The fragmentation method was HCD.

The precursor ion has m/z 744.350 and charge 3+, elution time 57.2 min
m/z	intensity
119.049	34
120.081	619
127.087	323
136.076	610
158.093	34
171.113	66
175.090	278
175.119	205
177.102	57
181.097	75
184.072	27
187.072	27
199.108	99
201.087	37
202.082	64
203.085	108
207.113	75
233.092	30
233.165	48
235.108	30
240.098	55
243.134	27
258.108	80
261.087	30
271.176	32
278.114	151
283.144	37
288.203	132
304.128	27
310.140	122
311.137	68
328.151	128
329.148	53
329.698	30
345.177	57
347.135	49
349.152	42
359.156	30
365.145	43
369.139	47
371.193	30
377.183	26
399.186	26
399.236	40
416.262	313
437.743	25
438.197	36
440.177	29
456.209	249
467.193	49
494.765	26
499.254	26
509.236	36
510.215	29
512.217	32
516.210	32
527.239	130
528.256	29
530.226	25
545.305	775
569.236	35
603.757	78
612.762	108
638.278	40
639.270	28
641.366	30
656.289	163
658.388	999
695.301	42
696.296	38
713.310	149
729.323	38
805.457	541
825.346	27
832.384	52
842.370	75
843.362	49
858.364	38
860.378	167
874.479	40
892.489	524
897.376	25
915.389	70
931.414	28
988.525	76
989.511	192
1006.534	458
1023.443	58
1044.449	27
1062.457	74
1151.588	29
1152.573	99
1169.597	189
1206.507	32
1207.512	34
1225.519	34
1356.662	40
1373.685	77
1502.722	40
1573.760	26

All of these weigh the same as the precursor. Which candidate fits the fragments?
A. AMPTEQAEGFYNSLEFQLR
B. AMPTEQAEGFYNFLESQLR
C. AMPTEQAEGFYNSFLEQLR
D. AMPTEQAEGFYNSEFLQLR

C (AMPTEQAEGFYNSFLEQLR). Matched b and y fragment ions: 17 for A, 16 for B, 20 for C and 17 for D.

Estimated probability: 90%
Marked peaks: 120.081 Imm-F; 136.076 Imm-Y; 158.093 y1-17; 171.113 int PT-28; 175.090 a2; 175.119 y1; 181.097 int PT-18; 184.072 int NS-18; 187.072 int EG; 199.108 int PT; 201.087 int AE; 202.082 int NS; 203.085 b2; 207.113 int SF-28; 235.108 int SF; 240.098 int EQ-18; 243.134 int LE; 258.108 int EQ; 271.176 y2-17; 278.114 int YN; 283.144 int FY-28; 288.203 y2; 310.140 int PTE-18; 311.137 int FY; 328.151 int PTE; 329.148 int EQA; 329.698 y5^2+; 347.135 int YNS-18; 349.152 int NSF; 359.156 int TEQ; 365.145 int YNS; 371.193 int LEQ; 399.236 y3-17; 416.262 y3; 437.743 y7-18^2+; 456.209 int PTEQ; 494.765 y8-18^2+; 512.217 b5-18; 530.226 b5; 545.305 y4; 641.366 y5-17; 656.289 int PTEQAE; 658.388 y5; 729.323 b7; 805.457 y6; 858.364 b8; 874.479 y7-18; 892.489 y7; 897.376 b9-18; 915.389 b9; 988.525 y8-18; 989.511 y8-17; 1006.534 y8; 1044.449 b10-18; 1062.457 b10; 1151.588 y9-18; 1152.573 y9-17; 1169.597 y9; 1207.512 b11-18; 1225.519 b11; 1356.662 y11-17; 1373.685 y11; 1502.722 y12; 1573.760 y13